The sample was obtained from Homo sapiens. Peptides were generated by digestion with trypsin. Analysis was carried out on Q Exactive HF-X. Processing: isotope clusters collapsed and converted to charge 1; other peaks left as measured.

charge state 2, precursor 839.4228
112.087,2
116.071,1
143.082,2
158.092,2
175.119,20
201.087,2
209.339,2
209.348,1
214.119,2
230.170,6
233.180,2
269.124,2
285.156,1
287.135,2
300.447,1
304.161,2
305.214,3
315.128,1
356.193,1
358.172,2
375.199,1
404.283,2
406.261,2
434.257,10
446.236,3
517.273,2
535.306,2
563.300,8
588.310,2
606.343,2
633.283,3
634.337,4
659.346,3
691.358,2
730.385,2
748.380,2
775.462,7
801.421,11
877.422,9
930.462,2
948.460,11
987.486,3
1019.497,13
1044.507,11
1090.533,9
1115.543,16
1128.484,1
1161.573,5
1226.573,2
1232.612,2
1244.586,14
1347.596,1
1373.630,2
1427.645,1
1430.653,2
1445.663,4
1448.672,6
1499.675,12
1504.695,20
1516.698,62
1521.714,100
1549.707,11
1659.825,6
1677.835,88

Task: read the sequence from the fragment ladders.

The precursor ion (m/z 839.4228, charge 2+) has a neutral mass of 1676.831 Da.

y series, C-terminal residue first, counted from water plus a proton (19.018):
y1 175.119: +156.101 = R
y2 304.161: +129.042 = E
y3 375.199: +71.038 = A
y4 446.236: +71.037 = A
y5 517.273: +71.037 = A
y6 588.310: +71.037 = A
y7 659.346: +71.036 = A
y8 730.385: +71.039 = A
y9 801.421: +71.036 = A
y10 930.462: +129.041 = E
y11 987.486: +57.024 = G
y12 1044.507: +57.021 = G
y13 1115.543: +71.036 = A
y14 1244.586: +129.043 = E
Difference between MH+ and the last y ion: 433.25 = E with the terminal +304.21

b ions, from the N-terminus, starting at a proton (1.007):
b1 434.257: +433.250 = E with the terminal +304.21
b2 563.300: +129.043 = E
b3 634.337: +71.037 = A
b4 691.358: +57.021 = G
b5 748.380: +57.022 = G
b6 877.422: +129.042 = E
b7 948.460: +71.038 = A
b8 1019.497: +71.037 = A
b9 1090.533: +71.036 = A
b10 1161.573: +71.040 = A
b11 1232.612: +71.039 = A

The matching sequence is (tmtpro)-EEAGGEAAAAAAAER, which has a calculated mass of 1676.829 Da.

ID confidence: 99%
Matched peaks:
R-NH3 immonium: 112.087
y1-NH3: 158.092
y1: 175.119
internal AAA: 214.119
internal AAAA: 285.156
y2-NH3: 287.135
y2: 304.161
tag ion: 305.214
internal EAGG: 315.128
y3-NH3: 358.172
y3: 375.199
a1: 406.261
b1: 434.257
y4: 446.236
y5: 517.273
a2: 535.306
b2: 563.300
y6: 588.310
a3: 606.343
b3: 634.337
y7: 659.346
b4: 691.358
y8: 730.385
b5: 748.380
y9: 801.421
b6: 877.422
y10: 930.462
b7: 948.460
y11: 987.486
b8: 1019.497
y12: 1044.507
b9: 1090.533
y13: 1115.543
b10: 1161.573
y14-H2O: 1226.573
b11: 1232.612
y14: 1244.586
p: 1677.835